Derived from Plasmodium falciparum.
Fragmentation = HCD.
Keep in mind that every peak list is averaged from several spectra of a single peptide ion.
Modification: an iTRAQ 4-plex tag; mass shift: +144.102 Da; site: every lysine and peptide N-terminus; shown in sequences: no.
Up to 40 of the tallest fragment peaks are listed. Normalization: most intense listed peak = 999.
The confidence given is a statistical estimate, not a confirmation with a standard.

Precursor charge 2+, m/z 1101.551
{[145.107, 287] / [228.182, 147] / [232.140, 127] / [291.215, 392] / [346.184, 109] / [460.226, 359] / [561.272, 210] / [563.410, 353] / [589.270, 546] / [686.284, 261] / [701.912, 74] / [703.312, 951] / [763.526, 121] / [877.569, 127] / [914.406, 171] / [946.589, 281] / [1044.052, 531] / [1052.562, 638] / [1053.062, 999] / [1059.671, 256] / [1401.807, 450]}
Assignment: SNNENPNMLS[+79.9663]NSLKK (prob. 0.98)
Modified residues: phosphorylation on S10; Chemical formula: C80[13C]9H153N25[15N]3O32PS; Matched intensity: 90%; Bond coverage: 10 of 14; Residues the ladder does not order: P6-N7, M8-S10, S12-L13
Matched peaks:
{[145.107, 287] "cleaved tag" / [228.182, 147] "none" / [232.140, 127] "b1+" / [291.215, 392] "y1+" / [346.184, 109] "b2+" / [460.226, 359] "b3+" / [561.272, 210] "a4+" / [563.410, 353] "y2+" / [589.270, 546] "b4+" / [686.284, 261] "b5-NH3+" / [701.912, 74] "none" / [703.312, 951] "b5+" / [763.526, 121] "y4+" / [877.569, 127] "y5+" / [914.406, 171] "b7+" / [946.589, 281] "y6-H3PO4+" / [1044.052, 531] "none" / [1052.562, 638] "precursor-H3PO4++" / [1053.062, 999] "precursor-H3PO4++ 13C" / [1059.671, 256] "y7-H3PO4+" / [1401.807, 450] "y10-H3PO4+"}